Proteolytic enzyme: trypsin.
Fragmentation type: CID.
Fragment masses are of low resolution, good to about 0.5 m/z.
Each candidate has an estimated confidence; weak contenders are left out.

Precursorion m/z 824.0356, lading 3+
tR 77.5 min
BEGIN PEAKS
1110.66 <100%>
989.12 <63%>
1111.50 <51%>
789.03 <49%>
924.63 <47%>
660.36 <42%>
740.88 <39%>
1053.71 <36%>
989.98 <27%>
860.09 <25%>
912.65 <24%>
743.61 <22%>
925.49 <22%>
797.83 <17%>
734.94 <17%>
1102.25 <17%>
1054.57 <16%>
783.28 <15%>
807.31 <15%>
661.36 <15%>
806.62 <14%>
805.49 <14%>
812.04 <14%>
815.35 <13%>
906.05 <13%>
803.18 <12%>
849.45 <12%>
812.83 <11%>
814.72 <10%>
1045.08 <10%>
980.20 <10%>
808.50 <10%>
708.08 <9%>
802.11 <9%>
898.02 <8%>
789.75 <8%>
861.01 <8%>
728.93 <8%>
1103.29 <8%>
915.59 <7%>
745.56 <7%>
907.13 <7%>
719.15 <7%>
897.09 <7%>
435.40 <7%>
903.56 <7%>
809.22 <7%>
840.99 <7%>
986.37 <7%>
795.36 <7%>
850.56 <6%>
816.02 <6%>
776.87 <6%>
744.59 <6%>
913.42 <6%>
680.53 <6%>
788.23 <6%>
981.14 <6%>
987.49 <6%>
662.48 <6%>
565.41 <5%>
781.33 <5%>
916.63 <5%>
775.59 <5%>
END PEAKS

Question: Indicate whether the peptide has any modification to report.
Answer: None to report.

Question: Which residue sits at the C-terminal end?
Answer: Arginine (R).

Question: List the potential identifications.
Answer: SYNEEEDDETEVKEIPQYPR
ID confidence: 99%

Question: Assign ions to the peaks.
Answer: 435.40 = y3, 660.36 = y5, 680.53 = y11(2+), 860.09 = y14(2+), 924.63 = y15(2+), 989.12 = y16(2+), 1053.71 = y17(2+), 1110.66 = y18(2+), 740.88 = y18(3+), 849.45 = b14(2+), 906.05 = b15(2+), 661.36 = y5 13C

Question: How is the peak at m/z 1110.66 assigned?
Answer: The ion observed at m/z 1110.66 is y18(2+). It represents the last 18 residues (NEEEDDETEVKEIPQYPR), charge 2+.

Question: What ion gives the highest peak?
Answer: m/z 1110.66 corresponds to y18(2+), i.e. the last 18 residues (NEEEDDETEVKEIPQYPR), charge 2+.